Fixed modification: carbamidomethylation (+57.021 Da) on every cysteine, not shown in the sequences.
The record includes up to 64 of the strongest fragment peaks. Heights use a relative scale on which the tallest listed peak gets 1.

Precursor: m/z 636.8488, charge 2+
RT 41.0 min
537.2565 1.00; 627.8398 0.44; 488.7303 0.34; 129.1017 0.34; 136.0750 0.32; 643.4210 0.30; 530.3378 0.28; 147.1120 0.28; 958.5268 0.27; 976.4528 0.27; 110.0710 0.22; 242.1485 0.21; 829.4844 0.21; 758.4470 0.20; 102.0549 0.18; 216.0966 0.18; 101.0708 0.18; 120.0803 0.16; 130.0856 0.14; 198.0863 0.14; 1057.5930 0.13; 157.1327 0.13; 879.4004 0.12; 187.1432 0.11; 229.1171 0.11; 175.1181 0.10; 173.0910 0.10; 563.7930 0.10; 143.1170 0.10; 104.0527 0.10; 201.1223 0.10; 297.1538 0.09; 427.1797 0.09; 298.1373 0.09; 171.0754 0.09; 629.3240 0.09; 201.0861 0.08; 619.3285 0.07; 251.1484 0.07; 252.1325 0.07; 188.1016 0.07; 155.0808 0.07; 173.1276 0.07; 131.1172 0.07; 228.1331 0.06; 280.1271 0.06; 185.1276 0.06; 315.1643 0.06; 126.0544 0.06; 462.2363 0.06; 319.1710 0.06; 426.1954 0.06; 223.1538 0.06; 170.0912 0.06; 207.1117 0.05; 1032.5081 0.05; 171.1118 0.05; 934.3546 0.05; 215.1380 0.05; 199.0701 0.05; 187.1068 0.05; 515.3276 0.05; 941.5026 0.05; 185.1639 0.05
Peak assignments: 101.0708 a1, 102.0549 imm(E), 129.1017 y1-H2O, 130.0856 y1-NH3, 147.1120 y1, 188.1016 a2, 198.0863 b2-H2O, 199.0701 b2-NH3, 216.0966 b2, 228.1331 internal-IGG, 297.1538 b3-H2O, 298.1373 b3-NH3, 315.1643 b3, 426.1954 b4-H2O, 427.1797 b4-NH3, 530.3378 y5, 563.7930 b11++, 627.8398 prec-H2O++, 643.4210 y6, 758.4470 y7, 829.4844 y8, 941.5026 y9-NH3, 958.5268 y9, 1057.5930 y10
Sequence: QSVEADIGGLRK
Match probability: 0.99
Elemental formula: C53H93N17O19; Calculated mass: 1271.6834 Da; Intensity explained: 44%; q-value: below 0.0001; Protein match: Keratin 18b (LOC115584132, A0A671XAV3); Protein's organism: Sparus aurata; Stretches of unproven order: Q1-S2, G8-R11

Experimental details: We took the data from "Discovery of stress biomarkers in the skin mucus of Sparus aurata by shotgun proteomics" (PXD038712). The specimen is from Sparus aurata. Gilthead seabream were exposed to mild and more intense levels of different stressors (overcrowding, repeated net-handling, hypoxia) in triplicate tanks, with four fish per tank sampled. Skin mucus proteomes were profiled by shotgun proteomics to find minimally invasive stress biomarkers and stress-related pathway changes. The sample: material: skin mucus; treatment: hypoxia. Digestion: trypsin. Mass spectrometer: Q Exactive.